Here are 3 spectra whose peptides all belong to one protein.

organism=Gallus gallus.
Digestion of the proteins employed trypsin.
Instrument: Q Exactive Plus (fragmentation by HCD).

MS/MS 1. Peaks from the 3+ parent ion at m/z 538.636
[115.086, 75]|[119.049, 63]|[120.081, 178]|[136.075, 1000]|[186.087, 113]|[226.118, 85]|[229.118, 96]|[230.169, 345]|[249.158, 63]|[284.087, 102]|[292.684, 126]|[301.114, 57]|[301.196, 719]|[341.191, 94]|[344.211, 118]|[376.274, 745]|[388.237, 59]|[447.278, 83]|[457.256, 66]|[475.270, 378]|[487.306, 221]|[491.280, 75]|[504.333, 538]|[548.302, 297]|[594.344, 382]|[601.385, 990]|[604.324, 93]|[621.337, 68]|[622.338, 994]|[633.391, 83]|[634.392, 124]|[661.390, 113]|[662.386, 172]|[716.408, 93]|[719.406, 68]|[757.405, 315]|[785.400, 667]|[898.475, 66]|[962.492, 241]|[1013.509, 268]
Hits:
#1 [TMT6plex]-TGSFYLDPQK[TMT6plex] (0.99)
Matched peaks:
376.274: y1
504.333: y2
601.385: y3
301.196: y3^2
716.408: y4
388.237: b2
475.270: b3
622.338: b4
785.400: b5
1013.509: b7
487.306: y2-17
292.684: y3-17^2
457.256: b3-18
604.324: b4-18
447.278: a3
594.344: a4
757.405: a5
226.118: int(PQ)
229.118: int(LD)
120.081: imm. F
136.075: imm. Y
230.169: tag ion

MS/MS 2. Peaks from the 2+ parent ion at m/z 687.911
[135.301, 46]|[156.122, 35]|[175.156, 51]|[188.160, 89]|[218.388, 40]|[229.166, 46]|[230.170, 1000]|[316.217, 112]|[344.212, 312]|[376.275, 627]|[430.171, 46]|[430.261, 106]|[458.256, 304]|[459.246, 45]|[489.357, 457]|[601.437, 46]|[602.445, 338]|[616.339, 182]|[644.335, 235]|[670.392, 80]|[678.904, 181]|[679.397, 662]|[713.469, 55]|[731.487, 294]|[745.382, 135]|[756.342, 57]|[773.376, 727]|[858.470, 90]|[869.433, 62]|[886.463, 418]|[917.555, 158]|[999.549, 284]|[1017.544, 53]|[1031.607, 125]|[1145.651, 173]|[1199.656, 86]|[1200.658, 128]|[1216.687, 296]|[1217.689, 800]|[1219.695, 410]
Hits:
#1 [TMT6plex]-NNWEILK[TMT6plex] (0.99)
Matched peaks:
376.275: y1
489.357: y2
602.445: y3
731.487: y4
1031.607: y6
344.212: b1
458.256: b2
644.335: b3
773.376: b4
886.463: b5
999.549: b6
713.469: y4-18
869.433: b5-17
316.217: a1
430.261: a2
616.339: a3
745.382: a4
858.470: a5
678.904: precursor-18^2
679.397: precursor-17^2
430.171: int(NWE)
230.170: tag ion

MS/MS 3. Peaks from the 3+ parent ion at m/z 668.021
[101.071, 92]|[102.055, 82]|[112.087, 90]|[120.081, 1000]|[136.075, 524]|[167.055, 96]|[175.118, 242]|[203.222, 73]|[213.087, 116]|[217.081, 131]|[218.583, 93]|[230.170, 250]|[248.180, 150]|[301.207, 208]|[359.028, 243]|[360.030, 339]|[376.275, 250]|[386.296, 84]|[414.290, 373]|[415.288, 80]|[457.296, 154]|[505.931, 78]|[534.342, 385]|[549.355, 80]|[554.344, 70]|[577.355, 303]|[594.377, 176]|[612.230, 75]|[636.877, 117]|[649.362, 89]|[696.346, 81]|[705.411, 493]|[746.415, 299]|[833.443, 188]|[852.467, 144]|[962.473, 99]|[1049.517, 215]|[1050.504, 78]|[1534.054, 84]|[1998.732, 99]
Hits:
#1 [TMT6plex]-AIYQFTSESPDVIFR (0.99)
Matched peaks:
175.118: y1
534.342: y4
649.362: y5
746.415: y6
833.443: y7
1049.517: y9
301.207: b1
414.290: b2
577.355: b3
705.411: b4
852.467: b5
386.296: a2
549.355: a3
213.087: int(PD)
217.081: int(SE)
101.071: imm. Q
102.055: imm. E
112.087: imm. R-17
120.081: imm. F
136.075: imm. Y
230.170: tag ion

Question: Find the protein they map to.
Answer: Cadherin-17 (CDH17, A0A8V0YEJ3).

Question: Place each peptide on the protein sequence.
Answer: AIYQFTSESPDVIFR (45-59), TGSFYLDPQK (193-202), NNWEILK (712-718).

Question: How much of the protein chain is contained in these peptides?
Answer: 32 of the 835 residues, or 4%.